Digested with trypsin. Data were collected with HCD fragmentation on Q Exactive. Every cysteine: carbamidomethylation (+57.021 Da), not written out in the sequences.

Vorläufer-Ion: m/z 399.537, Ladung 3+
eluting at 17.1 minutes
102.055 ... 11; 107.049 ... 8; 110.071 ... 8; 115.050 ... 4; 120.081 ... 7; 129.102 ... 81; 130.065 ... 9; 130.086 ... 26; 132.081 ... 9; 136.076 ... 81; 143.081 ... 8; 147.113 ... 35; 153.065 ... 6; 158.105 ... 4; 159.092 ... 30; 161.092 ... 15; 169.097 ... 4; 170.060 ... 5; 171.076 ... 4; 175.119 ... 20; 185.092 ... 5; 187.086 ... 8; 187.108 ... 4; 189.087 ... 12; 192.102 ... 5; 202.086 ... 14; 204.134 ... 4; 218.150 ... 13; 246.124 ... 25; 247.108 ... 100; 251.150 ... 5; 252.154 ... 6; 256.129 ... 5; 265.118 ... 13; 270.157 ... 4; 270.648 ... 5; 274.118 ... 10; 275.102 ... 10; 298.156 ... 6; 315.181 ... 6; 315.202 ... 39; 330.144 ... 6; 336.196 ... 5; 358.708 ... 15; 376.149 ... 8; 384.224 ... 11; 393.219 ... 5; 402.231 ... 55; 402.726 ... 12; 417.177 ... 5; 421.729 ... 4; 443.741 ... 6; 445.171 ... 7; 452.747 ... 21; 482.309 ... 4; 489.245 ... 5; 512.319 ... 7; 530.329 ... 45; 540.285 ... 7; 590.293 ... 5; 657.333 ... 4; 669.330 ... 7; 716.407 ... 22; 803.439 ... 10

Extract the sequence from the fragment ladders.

The precursor at m/z 399.537, charge 3+, has a neutral mass of 1195.589 Da.

y ladder as read from the C-terminus, with water plus a proton (19.018) as the base:
y1 147.113: +128.095 = K
y2 218.150: +71.037 = A
y3 315.202: +97.052 = P
y4 402.231: +87.029 = S
y5 530.329: +128.098 = K
y6 716.407: +186.078 = W
y7 803.439: +87.032 = S
Final y -> MH+: 393.16 = a gap, left open

So far the sequence reads <393.16>SWKSPAK, with masses in place of the unread parts.

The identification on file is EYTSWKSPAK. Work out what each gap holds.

EYT weighs 393.154, for the gap of 393.16.
Whole peptide: calculated 1195.587 Da, measured 1195.589.

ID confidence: firm, 99%
Marked peaks: [(102.055, "a1"), (129.102, "y1-H2O"), (130.086, "y1-NH3"), (136.076, "immonium Y"), (147.113, "y1"), (158.105, "y3 2+"), (159.092, "immonium W"), (161.092, "internal TS-CO"), (169.097, "internal PA"), (171.076, "internal TS-H2O"), (185.092, "internal SP"), (189.087, "internal TS"), (218.150, "y2"), (246.124, "internal SW-CO"), (256.129, "internal SPA"), (265.118, "a2"), (274.118, "internal SW"), (275.102, "b2-H2O"), (315.181, "internal WK"), (315.202, "y3"), (358.708, "y6 2+"), (376.149, "b3-H2O"), (384.224, "y4-H2O"), (393.219, "y7-H2O 2+"), (402.231, "y4"), (443.741, "y8-H2O 2+"), (452.747, "y8 2+"), (489.245, "internal SWKS"), (512.319, "y5-H2O"), (530.329, "y5"), (716.407, "y6"), (803.439, "y7")]